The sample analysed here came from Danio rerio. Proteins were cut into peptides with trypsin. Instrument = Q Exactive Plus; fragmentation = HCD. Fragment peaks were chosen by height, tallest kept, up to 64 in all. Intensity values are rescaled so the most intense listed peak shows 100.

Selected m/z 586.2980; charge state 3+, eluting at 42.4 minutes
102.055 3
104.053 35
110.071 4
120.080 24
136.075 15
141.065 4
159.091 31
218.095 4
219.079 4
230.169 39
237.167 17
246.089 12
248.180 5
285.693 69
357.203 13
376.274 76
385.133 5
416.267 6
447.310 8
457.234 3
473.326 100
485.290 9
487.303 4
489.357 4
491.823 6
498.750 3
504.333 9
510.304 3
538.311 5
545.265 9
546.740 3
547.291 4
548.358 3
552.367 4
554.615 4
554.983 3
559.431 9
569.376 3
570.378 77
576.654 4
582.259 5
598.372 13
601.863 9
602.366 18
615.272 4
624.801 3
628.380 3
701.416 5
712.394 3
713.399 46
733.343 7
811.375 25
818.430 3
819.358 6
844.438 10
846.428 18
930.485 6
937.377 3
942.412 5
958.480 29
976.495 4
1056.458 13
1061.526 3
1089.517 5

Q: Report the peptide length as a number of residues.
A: Peptide length = 11 residues.

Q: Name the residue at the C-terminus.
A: Lysine (K)

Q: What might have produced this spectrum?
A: [+229.1629]-SVS[+79.9663]LDMNMPPK[+229.1629]
Confidence: 0.98
Alternatives: none

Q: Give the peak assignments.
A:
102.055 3 none
104.053 35 M immonium
110.071 4 none
120.080 24 none
136.075 15 none
141.065 4 none
159.091 31 none
218.095 4 int(MN-CO)
219.079 4 none
230.169 39 cleaved tag
237.167 17 y2^2
246.089 12 int(MN)
248.180 5 none
285.693 69 y3^2
357.203 13 none
376.274 76 y1
385.133 5 none
416.267 6 b2
447.310 8 none
457.234 3 none
473.326 100 y2
485.290 9 b3-H3PO4
487.303 4 none
489.357 4 none
491.823 6 none
498.750 3 none
504.333 9 none
510.304 3 none
538.311 5 none
545.265 9 none
546.740 3 none
547.291 4 none
548.358 3 none
552.367 4 y3-H2O
554.615 4 none
554.983 3 none
559.431 9 none
569.376 3 none
570.378 77 y3
576.654 4 none
582.259 5 none
598.372 13 b4-H3PO4
601.863 9 none
602.366 18 none
615.272 4 none
624.801 3 none
628.380 3 none
701.416 5 y4
712.394 3 none
713.399 46 b5-H3PO4
733.343 7 none
811.375 25 b5
818.430 3 none
819.358 6 none
844.438 10 b6-H3PO4
846.428 18 none
930.485 6 none
937.377 3 none
942.412 5 b6
958.480 29 b7-H3PO4
976.495 4 none
1056.458 13 b7
1061.526 3 y7
1089.517 5 b8-H3PO4